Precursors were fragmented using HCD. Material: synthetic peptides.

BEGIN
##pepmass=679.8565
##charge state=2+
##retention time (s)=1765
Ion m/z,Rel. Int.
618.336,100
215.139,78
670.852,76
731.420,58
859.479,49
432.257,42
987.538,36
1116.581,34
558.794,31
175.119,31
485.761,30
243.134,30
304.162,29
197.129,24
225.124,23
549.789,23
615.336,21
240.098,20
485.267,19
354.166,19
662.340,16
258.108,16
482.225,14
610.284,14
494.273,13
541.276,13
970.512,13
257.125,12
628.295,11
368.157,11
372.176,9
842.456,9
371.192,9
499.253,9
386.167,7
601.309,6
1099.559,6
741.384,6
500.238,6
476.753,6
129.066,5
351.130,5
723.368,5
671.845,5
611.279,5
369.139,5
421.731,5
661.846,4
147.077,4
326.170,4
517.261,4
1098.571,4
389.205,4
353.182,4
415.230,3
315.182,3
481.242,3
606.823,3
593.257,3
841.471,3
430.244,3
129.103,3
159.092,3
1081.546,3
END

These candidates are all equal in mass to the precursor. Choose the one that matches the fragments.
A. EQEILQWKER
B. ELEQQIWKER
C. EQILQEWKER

Option B.

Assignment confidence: 0.99
Fragment matches: 159.092 imm W; 175.119 y1; 215.139 a2; 225.124 b2-H2O; 240.098 int EQ-H2O; 243.134 b2; 257.125 int QQ; 258.108 int EQ; 304.162 y2; 315.182 int WK; 353.182 int LEQ-H2O; 354.166 b3-H2O; 368.157 int EQQ-H2O; 371.192 int LEQ; 372.176 b3; 386.167 int EQQ; 415.230 y3-NH3; 421.731 y6-NH3(2+); 430.244 y6(2+); 432.257 y3; 482.225 b4-H2O; 485.267 y7-H2O(2+); 485.761 y7-NH3(2+); 494.273 y7(2+); 499.253 int LEQQ; 500.238 b4; 549.789 y8-H2O(2+); 558.794 y8(2+); 601.309 y4-NH3; 606.823 y9-NH3(2+); 610.284 b5-H2O; 615.336 y9(2+); 618.336 y4; 628.295 b5; 670.852 p-H2O(2+); 723.368 b6-H2O; 731.420 y5; 741.384 b6; 841.471 y6-H2O; 842.456 y6-NH3; 859.479 y6; 970.512 y7-NH3; 987.538 y7; 1098.571 y8-H2O; 1099.559 y8-NH3; 1116.581 y8